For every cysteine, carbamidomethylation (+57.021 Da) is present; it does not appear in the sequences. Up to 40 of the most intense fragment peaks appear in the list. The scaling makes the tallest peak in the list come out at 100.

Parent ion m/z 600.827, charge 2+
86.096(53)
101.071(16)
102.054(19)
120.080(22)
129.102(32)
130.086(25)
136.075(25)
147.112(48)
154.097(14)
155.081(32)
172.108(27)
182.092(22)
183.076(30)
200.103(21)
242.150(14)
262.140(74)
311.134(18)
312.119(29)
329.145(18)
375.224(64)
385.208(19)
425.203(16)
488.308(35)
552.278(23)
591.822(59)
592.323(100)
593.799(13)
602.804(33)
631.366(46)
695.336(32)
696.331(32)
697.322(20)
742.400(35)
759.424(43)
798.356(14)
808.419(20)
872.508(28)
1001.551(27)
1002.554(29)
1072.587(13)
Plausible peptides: {"QAELQE[+14.0157]ILDK": "90%"}
Modified residues: methylation on E6
Chemical formula: C52H89N13O19
Calculated mass: 1199.6398 Da
Observed mass: 1199.639 Da
Order not shown by the fragments: none
Ions assigned:
262.140 y2
375.224 y3
591.822 precursor-H2O^2+
86.096 immonium L/I
147.112 y1
631.366 y5
759.424 y6
488.308 y4
742.400 y6-NH3
695.336 b6-H2O
129.102 y1-H2O
183.076 b2-NH3
1002.554 y8 13C
312.119 b3-NH3
872.508 y7
172.108 a2
1001.551 y8
130.086 y1-NH3
552.278 b5-H2O
182.092 b2-H2O
200.103 b2
808.419 b7-H2O
102.054 immonium E
385.208 internal LQE[+14.0157]
329.145 b3
311.134 b3-H2O
101.071 a1
425.203 b4-NH3
242.150 internal LQ
1072.587 y9

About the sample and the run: The origin of the sample is Prevotella intermedia ATCC 25611 = DSM 20706. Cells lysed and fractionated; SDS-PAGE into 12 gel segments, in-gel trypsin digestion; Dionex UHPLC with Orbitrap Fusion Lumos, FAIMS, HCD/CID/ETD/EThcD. Experimental condition: strain: ATCC 25611. Peptides were generated by digestion with trypsin. Recorded on Orbitrap Fusion Lumos.